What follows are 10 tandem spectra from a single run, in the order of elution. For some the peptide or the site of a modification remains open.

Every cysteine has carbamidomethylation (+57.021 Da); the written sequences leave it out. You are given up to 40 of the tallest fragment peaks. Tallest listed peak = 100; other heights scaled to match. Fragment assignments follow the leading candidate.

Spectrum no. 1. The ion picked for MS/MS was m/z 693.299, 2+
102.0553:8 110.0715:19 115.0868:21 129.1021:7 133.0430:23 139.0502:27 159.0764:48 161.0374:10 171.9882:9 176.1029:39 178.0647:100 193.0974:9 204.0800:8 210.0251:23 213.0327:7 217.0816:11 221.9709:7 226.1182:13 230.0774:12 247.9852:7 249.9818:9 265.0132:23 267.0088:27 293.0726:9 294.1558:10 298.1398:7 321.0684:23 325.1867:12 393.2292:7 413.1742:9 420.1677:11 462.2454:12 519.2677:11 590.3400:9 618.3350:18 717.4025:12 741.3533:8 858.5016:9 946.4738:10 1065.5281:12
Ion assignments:
* 102.0553 = y1-H2O
* 110.0715 = immonium H
* 133.0430 = a1
* 217.0816 = y2-H2O
* 293.0726 = a2
* 321.0684 = b2
* 420.1677 = b7 2+
* 741.3533 = y7
* 1065.5281 = y10
Putative IDs:
1. CCPQVHGVVNDT (uncertain, 60%)

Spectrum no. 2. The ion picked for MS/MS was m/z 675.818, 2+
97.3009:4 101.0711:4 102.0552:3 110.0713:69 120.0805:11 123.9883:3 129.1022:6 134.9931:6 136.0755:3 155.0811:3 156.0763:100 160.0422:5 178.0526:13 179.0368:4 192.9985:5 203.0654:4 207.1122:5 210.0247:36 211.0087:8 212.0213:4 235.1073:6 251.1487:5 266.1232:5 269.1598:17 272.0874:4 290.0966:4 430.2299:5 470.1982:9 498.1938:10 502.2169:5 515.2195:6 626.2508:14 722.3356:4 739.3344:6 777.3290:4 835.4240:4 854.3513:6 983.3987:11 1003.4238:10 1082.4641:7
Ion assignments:
* 101.0711 = immonium Q
* 102.0552 = immonium E
* 110.0713 = immonium H
* 156.0763 = y1
* 203.0654 = b2
* 251.1487 = y2-H2O
* 266.1232 = int HQ
* 269.1598 = y2
* 272.0874 = b3-H2O
* 290.0966 = b3
* 470.1982 = a5
* 498.1938 = b5
* 626.2508 = b6
* 739.3344 = b7
* 835.4240 = y7-H2O
* 983.3987 = b9
* 1082.4641 = b10
Putative IDs:
1. SDSAHQIDEVLH (secure, 99%)

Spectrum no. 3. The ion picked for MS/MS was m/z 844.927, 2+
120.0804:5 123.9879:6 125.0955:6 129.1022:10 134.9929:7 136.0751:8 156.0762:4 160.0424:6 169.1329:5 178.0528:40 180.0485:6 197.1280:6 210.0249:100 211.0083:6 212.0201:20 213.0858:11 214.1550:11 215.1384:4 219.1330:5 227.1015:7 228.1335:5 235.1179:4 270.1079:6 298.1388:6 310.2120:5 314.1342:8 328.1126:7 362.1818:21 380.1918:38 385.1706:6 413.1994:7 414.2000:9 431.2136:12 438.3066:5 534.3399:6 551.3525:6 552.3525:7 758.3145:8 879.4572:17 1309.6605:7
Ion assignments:
* 215.1384 = a2
* 219.1330 = y2
* 310.2120 = int PVL
* 314.1342 = int PDT
* 328.1126 = int PDD
* 362.1818 = b3-H2O
* 380.1918 = b3
* 413.1994 = y4-H2O
* 431.2136 = y4
* 438.3066 = int PVLK
* 552.3525 = int PVLKN
* 758.3145 = y7
* 1309.6605 = y12
Putative IDs:
1. ELHPVLKNPDDPDTV (favoured, 80%)

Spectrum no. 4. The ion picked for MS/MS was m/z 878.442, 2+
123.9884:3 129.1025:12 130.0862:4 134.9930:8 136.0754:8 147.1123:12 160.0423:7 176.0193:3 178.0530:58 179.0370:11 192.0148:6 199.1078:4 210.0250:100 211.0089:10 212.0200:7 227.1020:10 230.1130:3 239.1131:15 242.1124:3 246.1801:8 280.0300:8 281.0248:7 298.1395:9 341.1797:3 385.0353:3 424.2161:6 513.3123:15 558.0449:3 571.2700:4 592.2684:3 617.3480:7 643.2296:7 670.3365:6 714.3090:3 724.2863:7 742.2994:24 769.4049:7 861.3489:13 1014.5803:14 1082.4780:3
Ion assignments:
* 129.1025 = y1-H2O
* 130.0862 = y1-NH3
* 147.1123 = y1
* 239.1131 = b2
* 242.1124 = int PSG
* 246.1801 = y2
* 341.1797 = int VPSG
* 571.2700 = int PSGVTE
* 592.2684 = b12 2+
* 643.2296 = b6
* 724.2863 = b7-H2O
* 742.2994 = b7
* 1014.5803 = y10
* 1082.4780 = b11
Putative IDs:
1. HTSDSDVPSGVTEVVVK (probable, 90%)

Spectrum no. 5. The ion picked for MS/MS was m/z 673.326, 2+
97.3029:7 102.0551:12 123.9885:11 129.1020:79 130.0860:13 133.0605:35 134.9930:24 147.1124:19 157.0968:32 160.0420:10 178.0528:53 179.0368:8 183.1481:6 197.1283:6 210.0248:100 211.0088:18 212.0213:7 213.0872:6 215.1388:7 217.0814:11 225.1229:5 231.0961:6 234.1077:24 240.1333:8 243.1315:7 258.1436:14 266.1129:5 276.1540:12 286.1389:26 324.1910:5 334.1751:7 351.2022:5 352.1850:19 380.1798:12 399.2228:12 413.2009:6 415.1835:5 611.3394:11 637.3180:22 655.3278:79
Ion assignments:
* 102.0551 = immonium E
* 129.1020 = a2
* 133.0605 = y1
* 157.0968 = b2
* 217.0814 = y2-NH3
* 234.1077 = y2
* 258.1436 = a3
* 286.1389 = b3
* 399.2228 = b4
Putative IDs:
1. GVEIEGPLSTETN (favoured, 75%)

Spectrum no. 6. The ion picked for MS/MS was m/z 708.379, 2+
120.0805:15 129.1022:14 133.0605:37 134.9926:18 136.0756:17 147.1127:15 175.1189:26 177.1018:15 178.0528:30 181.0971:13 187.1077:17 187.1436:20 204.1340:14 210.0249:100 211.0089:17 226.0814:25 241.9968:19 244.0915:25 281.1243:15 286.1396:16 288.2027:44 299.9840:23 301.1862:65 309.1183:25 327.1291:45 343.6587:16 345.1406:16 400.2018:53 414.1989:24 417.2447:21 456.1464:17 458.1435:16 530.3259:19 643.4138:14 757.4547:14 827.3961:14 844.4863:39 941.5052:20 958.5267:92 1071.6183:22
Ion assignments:
* 175.1189 = y1
* 226.0814 = b2-H2O
* 244.0915 = b2
* 288.2027 = y2
* 327.1291 = b3-H2O
* 345.1406 = b3
* 417.2447 = y3
* 530.3259 = y4
* 643.4138 = y5
* 757.4547 = y6
* 844.4863 = y7
* 941.5052 = y8-NH3
* 958.5267 = y8
* 1071.6183 = y9
Putative IDs:
1. ENTLNSNLLEIR (secure, 99%)

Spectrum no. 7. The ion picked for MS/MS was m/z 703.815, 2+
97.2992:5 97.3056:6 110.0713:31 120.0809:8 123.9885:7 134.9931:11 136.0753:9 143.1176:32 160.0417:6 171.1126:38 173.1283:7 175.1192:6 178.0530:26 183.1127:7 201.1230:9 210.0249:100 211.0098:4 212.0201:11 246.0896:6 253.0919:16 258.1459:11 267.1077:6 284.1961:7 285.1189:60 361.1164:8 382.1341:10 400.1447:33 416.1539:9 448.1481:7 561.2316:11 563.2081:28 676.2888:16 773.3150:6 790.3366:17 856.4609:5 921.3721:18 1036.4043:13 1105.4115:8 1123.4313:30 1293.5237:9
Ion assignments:
* 110.0713 = immonium H
* 136.0753 = immonium Y
* 143.1176 = a2
* 171.1126 = b2
* 173.1283 = int LS-CO
* 183.1127 = int LS-H2O
* 201.1230 = int LS
* 246.0896 = int MN
* 253.0919 = int DH
* 258.1459 = int GLS
* 267.1077 = y2-H2O
* 284.1961 = b3
* 285.1189 = y2
* 361.1164 = int DMN
* 382.1341 = y3-H2O
* 400.1447 = y3
* 416.1539 = int YDH
* 448.1481 = int SDMN
* 563.2081 = y4
* 676.2888 = y5
* 773.3150 = y6-NH3
* 790.3366 = y6
* 921.3721 = y7
* 1036.4043 = y8
* 1105.4115 = y9-H2O
* 1123.4313 = y9
Putative IDs:
1. LGLSDMNLYDHE (secure, 99%)

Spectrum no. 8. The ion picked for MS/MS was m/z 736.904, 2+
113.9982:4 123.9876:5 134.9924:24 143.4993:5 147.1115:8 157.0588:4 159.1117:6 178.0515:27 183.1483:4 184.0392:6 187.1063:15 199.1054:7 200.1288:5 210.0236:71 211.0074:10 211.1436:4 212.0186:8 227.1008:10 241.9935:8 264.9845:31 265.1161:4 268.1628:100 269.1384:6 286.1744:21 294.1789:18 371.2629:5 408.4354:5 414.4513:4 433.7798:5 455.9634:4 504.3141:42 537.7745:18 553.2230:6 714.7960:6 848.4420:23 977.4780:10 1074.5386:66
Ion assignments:
* 147.1115 = y1
* 159.1117 = a2
* 183.1483 = int LP-CO
* 187.1063 = b2
* 199.1054 = int TP
* 211.1436 = int LP
* 227.1008 = int PE
* 268.1628 = b3-H2O
* 286.1744 = b3
* 294.1789 = y2
* 504.3141 = y4
* 537.7745 = y10 2+
* 848.4420 = y8
* 977.4780 = y9
* 1074.5386 = y10
Putative IDs:
1. VSVLPEGGETPLFK (secure, 99%)

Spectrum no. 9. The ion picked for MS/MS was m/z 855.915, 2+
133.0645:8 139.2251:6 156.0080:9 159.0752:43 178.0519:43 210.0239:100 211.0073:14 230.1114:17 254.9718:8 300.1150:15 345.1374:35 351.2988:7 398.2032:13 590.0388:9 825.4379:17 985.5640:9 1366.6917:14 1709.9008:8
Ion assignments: none
Putative IDs: not identified

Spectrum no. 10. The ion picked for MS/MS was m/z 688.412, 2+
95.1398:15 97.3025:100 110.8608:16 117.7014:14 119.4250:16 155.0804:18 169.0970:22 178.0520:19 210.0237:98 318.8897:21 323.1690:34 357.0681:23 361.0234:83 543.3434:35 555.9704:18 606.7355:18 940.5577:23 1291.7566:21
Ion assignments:
* 169.0970 = b2
* 323.1690 = b4
Putative IDs:
1. PAPGPGQLTLRLR (uncertain, 60%)

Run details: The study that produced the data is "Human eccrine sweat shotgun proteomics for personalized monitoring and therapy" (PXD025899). Biological source: Homo sapiens. Sample conditions: run type: pooled QC. Enzyme used for proteolysis: trypsin. Fragmentation by HCD; spectra measured on Q Exactive Plus.